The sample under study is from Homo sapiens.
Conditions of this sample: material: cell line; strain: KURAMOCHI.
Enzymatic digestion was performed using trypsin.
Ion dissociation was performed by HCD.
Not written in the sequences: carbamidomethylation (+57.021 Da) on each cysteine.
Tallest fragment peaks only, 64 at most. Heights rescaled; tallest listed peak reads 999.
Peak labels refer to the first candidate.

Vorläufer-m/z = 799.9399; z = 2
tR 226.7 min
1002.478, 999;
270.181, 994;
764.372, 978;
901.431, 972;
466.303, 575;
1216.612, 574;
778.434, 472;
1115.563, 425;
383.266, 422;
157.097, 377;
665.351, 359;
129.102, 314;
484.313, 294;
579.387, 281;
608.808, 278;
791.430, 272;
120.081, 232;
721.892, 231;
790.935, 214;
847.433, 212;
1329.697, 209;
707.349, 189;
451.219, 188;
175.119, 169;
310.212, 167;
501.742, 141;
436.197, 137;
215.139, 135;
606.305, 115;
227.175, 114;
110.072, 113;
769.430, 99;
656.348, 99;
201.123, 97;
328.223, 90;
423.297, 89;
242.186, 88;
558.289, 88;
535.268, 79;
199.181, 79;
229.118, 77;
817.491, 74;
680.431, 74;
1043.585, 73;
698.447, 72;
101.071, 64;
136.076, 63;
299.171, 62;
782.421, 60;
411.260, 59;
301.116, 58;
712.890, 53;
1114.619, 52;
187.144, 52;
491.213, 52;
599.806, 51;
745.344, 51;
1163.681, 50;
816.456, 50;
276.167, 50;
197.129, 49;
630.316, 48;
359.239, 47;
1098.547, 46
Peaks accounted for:
175.119 → y(1)
276.167 → y(2)
436.197 → y(3)
535.268 → y(4)
606.305 → y(5)
707.349 → y(6)
764.372 → y(7)
901.431 → y(8)
451.219 → y(8)++
1002.478 → y(9)
501.742 → y(9)++
1115.563 → y(10)
558.289 → y(10)++
1216.612 → y(11)
608.808 → y(11)++
1329.697 → y(12)
665.351 → y(12)++
721.892 → y(13)++
157.097 → b(1)
270.181 → b(2)
383.266 → b(3)
484.313 → b(4)
698.447 → b(6)
1163.681 → b(11)
599.806 → y(11)-H2O++
656.348 → y(12)-H2O++
466.303 → b(4)-H2O
579.387 → b(5)-H2O
680.431 → b(6)-H2O
817.491 → b(7)-H2O
129.102 → a(1)
242.186 → a(2)
790.935 → precursor-H2O++
791.430 → precursor-NH3++
187.144 → int LT-CO
197.129 → int LT-H2O
199.181 → int IL-CO
215.139 → int LT
227.175 → int IL
310.212 → int ILT-H2O
328.223 → int ILT
110.072 → immonium H
Possible sequences:
* (carb)-LILTLTHGTAVCTR (prob. 99%)
Mods: carbamylation on the N-terminus | Theoretical neutral mass: 1597.8610 Da | Mass error: +2.6 ppm | Protein: Fatty acid-binding protein, heart (FABP3, P05413) | Location: 114-127 | Neutral mass: 1597.865 Da